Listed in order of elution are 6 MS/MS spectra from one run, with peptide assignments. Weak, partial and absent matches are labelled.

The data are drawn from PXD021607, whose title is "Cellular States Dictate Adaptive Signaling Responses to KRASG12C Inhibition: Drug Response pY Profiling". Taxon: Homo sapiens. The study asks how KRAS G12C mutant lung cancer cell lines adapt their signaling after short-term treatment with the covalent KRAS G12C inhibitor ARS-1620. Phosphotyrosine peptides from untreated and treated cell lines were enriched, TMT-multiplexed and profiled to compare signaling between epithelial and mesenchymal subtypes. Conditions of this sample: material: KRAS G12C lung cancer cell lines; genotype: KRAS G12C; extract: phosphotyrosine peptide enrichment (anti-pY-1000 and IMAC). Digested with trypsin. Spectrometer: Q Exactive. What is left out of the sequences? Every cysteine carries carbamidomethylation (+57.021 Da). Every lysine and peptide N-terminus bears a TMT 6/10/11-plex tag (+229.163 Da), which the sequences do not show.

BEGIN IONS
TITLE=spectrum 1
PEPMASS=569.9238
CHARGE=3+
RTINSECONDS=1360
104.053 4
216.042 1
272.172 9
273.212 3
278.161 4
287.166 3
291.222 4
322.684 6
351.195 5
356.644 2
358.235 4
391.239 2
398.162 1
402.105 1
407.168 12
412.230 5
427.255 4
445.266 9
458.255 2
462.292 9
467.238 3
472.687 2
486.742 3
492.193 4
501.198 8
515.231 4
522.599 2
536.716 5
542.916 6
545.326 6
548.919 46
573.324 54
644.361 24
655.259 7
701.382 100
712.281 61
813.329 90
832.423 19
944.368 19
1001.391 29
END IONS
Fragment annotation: nothing assigned
ID: not identified

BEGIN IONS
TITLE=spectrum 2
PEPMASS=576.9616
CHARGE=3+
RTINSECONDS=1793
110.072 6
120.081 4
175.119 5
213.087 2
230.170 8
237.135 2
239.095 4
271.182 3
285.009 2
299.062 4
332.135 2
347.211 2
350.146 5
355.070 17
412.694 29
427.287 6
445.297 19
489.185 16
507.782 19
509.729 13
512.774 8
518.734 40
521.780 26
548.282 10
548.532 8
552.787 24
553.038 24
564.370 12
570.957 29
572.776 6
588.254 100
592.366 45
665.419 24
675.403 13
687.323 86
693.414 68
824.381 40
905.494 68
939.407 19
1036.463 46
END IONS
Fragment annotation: nothing assigned
ID: none found

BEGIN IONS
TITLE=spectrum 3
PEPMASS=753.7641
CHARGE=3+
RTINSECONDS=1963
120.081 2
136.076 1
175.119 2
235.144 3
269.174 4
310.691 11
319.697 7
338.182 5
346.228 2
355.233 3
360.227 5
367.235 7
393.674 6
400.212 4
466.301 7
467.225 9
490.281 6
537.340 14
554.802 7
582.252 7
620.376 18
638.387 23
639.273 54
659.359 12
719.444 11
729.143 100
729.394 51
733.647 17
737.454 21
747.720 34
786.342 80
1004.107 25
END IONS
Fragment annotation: b(1) +H at 367.24, b(2) +V at 466.30, b(3) +A at 537.34, b(3)++ at 269.17, b(4) +T at 638.39, b(4)++ at 319.70, b(4)-H2O at 620.38, b(4)-H2O++ at 310.69, imm. Y at 136.08
ID: HVATEYQENKAPGK
ID confidence: 55%

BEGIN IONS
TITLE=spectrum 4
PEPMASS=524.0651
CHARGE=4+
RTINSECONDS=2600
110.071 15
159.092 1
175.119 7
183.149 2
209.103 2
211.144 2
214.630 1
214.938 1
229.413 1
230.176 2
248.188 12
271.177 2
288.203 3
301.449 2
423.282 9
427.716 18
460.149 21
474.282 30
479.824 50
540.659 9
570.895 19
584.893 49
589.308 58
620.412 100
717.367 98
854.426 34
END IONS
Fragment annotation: y(1) +R at 175.12, y(4) +ERE at 589.31, y(5) +Q at 717.37, y(6) +H at 854.43, y(6)++ at 427.72, b(7)++ at 620.41, imm. H at 110.07
ID: QQAVLLKHQERER
ID confidence: 60%

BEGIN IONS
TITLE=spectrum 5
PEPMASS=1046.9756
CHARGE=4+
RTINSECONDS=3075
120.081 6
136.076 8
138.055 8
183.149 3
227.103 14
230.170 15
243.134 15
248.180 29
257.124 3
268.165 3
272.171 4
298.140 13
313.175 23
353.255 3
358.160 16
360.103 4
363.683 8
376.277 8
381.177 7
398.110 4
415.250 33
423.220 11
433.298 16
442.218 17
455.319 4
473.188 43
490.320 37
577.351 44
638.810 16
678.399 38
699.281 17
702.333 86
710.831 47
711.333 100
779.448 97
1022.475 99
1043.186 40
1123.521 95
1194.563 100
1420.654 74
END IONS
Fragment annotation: nothing assigned
ID: not identified

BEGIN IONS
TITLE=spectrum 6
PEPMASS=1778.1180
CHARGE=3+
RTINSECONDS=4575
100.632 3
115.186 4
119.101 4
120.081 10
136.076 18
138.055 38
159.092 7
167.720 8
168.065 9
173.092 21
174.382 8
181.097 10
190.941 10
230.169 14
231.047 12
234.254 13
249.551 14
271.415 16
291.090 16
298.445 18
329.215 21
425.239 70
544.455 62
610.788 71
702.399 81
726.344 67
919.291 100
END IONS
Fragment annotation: nothing assigned
ID: no peptide assigned